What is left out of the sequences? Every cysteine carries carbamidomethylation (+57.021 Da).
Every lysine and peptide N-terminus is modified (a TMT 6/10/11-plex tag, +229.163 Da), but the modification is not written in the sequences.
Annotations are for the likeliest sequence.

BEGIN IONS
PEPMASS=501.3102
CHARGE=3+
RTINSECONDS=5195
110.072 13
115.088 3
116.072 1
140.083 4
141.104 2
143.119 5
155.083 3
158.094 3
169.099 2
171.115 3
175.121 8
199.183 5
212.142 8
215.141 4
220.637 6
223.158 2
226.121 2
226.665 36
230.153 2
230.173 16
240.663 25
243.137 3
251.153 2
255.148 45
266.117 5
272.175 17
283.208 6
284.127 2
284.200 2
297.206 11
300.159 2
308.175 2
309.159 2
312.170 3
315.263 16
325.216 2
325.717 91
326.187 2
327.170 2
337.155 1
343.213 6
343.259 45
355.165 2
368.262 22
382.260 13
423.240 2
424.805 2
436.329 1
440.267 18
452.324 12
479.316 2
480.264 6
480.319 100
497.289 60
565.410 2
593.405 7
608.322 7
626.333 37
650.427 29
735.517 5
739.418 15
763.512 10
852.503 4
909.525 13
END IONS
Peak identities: 480.319 b2+, 325.717 b4++, 497.289 y5+, 343.259 b1+, 255.148 y2-NH3+, 626.333 y6+, 650.427 b4+, 240.663 b2++, 440.267 y4+, 272.175 y2+, 230.173 whole tag, 315.263 a1+, 739.418 y7+, 382.260 b5++, 909.525 y9+, 110.072 imm. H, 452.324 a2+, 297.206 b3++, 763.512 b5+, 175.121 y1+, 608.322 y6-H2O+, 593.405 b3+, 480.264 y5-NH3+, 343.213 y3+, 220.637 y4++, 266.117 internal EGP-H2O, 735.517 a5+, 143.119 internal IG-CO, 852.503 y8+, 215.141 internal IE-CO, 158.094 y1-NH3+, 243.137 internal IE, 171.115 internal IG, 155.083 internal GP, 284.127 internal EGP, 326.187 y3-NH3+, 284.200 internal IGL, 423.240 y4-NH3+, 226.121 internal GPA, 565.410 a3+, 169.099 internal PA, 300.159 internal IEG, 141.104 internal PA-CO, 355.165 internal EGPA, 308.175 internal HIG, 251.153 internal HI, 223.158 internal HI-CO
Ranking:
- IHIGLIEGPAPR [99%]
Formula: C66[13C]4H117N18[15N]O17 | Precursor mass error: +7.2 ppm | Bonds covered: 11 of 11 | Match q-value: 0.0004 | Organism: Desulfitobacterium hafniense | Residues the ladder does not order: none

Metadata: The analysed material came from Desulfitobacterium hafniense DCB-2. Sample conditions: strain: DCB-2; material: cells; extract: OFF-Gel peptide fraction; fraction: 09. Enzyme: trypsin. Instrument: Orbitrap Fusion Lumos, HCD.